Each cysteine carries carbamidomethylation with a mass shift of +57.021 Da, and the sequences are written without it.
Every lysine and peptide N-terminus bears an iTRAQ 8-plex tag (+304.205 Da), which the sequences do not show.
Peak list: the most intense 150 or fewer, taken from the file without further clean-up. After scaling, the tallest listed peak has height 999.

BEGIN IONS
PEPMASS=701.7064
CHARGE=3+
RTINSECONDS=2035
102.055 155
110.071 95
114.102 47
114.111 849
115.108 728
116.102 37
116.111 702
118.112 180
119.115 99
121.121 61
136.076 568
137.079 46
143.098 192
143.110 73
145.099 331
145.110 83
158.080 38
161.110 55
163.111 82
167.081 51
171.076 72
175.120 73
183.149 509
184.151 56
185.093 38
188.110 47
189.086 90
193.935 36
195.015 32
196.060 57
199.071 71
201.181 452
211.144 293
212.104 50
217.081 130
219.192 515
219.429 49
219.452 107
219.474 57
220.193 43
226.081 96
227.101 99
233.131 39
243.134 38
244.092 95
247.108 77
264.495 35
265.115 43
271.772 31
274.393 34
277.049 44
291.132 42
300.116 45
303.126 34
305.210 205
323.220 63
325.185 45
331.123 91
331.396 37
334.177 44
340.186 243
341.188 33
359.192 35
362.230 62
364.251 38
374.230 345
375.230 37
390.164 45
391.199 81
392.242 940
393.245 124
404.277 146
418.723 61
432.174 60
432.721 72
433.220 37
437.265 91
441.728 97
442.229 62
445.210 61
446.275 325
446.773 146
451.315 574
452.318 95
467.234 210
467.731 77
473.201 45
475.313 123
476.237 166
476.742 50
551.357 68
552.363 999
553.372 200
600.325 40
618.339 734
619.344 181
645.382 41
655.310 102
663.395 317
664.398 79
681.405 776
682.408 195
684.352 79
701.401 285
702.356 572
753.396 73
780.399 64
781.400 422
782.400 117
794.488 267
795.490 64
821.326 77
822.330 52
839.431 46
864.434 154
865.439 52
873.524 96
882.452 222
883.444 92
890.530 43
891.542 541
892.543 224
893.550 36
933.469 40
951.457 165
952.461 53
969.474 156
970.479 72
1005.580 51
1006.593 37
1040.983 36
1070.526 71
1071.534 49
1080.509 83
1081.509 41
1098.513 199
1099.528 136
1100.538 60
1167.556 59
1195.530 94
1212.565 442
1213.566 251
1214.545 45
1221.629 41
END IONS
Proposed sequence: SPEYTSENPLETK
Reliability: firm, 99%
Competing matches: none in contention
Mods: only the fixed ones; Cleavages seen: 11 of 12; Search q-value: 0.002; Order taken from the database: P2-E3
Labelled peaks: 102.06 -> immonium E, 114.10 -> tag reporter, 114.11 -> tag reporter, 115.11 -> tag reporter, 116.10 -> tag reporter, 116.11 -> tag reporter, 118.11 -> tag reporter, 119.12 -> tag reporter, 121.12 -> tag reporter, 136.08 -> immonium Y, 137.08 -> immonium Y M+1, 171.08 -> int TS-H2O, 183.15 -> int PL-CO, 184.15 -> int PL-CO M+1, 189.09 -> int TS, 199.07 -> int SE-H2O, 211.14 -> int PL, 217.08 -> int SE, 226.08 -> int EN-H2O, 227.10 -> int PE, 243.13 -> int LE, 244.09 -> int EN, 247.11 -> int YT-H2O, 265.12 -> int YT, 305.21 -> whole tag, 325.19 -> int NPL, 331.12 -> int SEN, 340.19 -> int PLE, 341.19 -> int PLE M+1, 364.25 -> a1, 390.16 -> int PEY, 392.24 -> b1, 393.25 -> b1 M+1, 432.17 -> int TSEN, 437.27 -> y5-H2O++, 446.28 -> y5++, 446.77 -> y5++ M+1, 451.32 -> y1, 452.32 -> y1 M+1, 552.36 -> y2, 600.33 -> b3-H2O, 618.34 -> b3, 619.34 -> b3 M+1, 663.40 -> y3-H2O, 664.40 -> y3-H2O M+1, 681.41 -> y3, 682.41 -> y3 M+1, 781.40 -> b4, 782.40 -> b4 M+1, 794.49 -> y4, 795.49 -> y4 M+1, 864.43 -> b5-H2O, 865.44 -> b5-H2O M+1, 873.52 -> y5-H2O, 882.45 -> b5, 891.54 -> y5, 892.54 -> y5 M+1, 893.55 -> y5 M+2, 951.46 -> b6-H2O, 952.46 -> b6-H2O M+1, 969.47 -> b6, 970.48 -> b6 M+1, 1005.58 -> y6, 1006.59 -> y6 M+1, 1070.53 -> a7, 1071.53 -> a7 M+1, 1080.51 -> b7-H2O, 1081.51 -> b7-H2O M+1, 1098.51 -> b7, 1195.53 -> b8-NH3, 1212.57 -> b8, 1213.57 -> b8 M+1

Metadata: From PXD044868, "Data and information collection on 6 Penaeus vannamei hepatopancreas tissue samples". Organism: Penaeus vannamei. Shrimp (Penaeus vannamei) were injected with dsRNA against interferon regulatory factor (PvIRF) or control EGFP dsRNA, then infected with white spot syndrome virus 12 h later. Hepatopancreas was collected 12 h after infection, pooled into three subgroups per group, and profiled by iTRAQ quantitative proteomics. Conditions of this sample: material: hepatopancreas; treatment: white spot syndrome virus infection; time: 12 h post infection. Proteins were proteolysed with trypsin. What were the spectra measured on? Q Exactive HF.